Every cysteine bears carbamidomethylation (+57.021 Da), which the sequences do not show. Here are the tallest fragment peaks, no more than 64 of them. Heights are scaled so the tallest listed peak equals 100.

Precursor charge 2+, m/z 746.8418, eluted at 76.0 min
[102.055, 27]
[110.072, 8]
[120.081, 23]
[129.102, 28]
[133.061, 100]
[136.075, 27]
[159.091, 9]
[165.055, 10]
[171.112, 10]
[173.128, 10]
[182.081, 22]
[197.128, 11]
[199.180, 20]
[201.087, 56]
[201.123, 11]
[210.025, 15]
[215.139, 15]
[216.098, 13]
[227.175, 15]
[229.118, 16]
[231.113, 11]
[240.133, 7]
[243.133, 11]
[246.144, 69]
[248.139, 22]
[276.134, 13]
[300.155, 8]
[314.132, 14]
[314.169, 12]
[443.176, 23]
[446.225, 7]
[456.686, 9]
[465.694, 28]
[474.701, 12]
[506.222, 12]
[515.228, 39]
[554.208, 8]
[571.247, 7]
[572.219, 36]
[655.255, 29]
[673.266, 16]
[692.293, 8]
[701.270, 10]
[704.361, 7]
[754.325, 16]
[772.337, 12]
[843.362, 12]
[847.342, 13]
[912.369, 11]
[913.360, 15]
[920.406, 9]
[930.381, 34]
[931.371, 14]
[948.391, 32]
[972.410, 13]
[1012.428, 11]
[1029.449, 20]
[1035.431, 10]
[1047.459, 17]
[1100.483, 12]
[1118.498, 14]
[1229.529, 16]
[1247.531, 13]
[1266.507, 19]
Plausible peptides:
1) QFPTDEETVAEIN (confident, 99%)
Molecular formula: C64H97N15O26 | Calculated mass: 1491.6729 Da | Precursor mass error: -2.6 ppm | Explained intensity: 50% | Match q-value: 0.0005 | Protein match: Septin-11 (SEPTIN11, Q9NVA2) | Location: 213-225 | Neutral mass: 1491.669 Da
What each peak is:
mz,ion
133.061,y1
246.144,y2
446.225,y4
276.134,b2
847.342,b7
948.391,b8
1047.459,b9
1118.498,b10
1247.531,b11
229.118,y2-NH3
571.247,b5-H2O
701.270,b6-NH3
930.381,b8-H2O
931.371,b8-NH3
1029.449,b9-H2O
1100.483,b10-H2O
1229.529,b11-H2O
248.139,a2
300.155,internal VAE
314.132,internal PTD
314.169,internal AEI
443.176,internal PTDE
572.219,internal PTDEE
673.266,internal PTDEET
102.055,Imm-E
120.081,Imm-F

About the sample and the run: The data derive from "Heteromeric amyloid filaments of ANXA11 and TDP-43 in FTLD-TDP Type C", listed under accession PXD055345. The analysed material came from Homo sapiens. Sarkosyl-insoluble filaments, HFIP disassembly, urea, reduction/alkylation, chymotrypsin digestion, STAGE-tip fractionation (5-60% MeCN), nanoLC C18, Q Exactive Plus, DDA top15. The sample: material: prefrontal cortex, sarkosyl-insoluble filament extract; clinical group: FTLD-TDP type C; extract: sarkosyl-insoluble, chymotrypsin digest; fraction: 1. Digestion enzyme: chymotrypsin. Precursors were fragmented using HCD; instrument: Q Exactive Plus.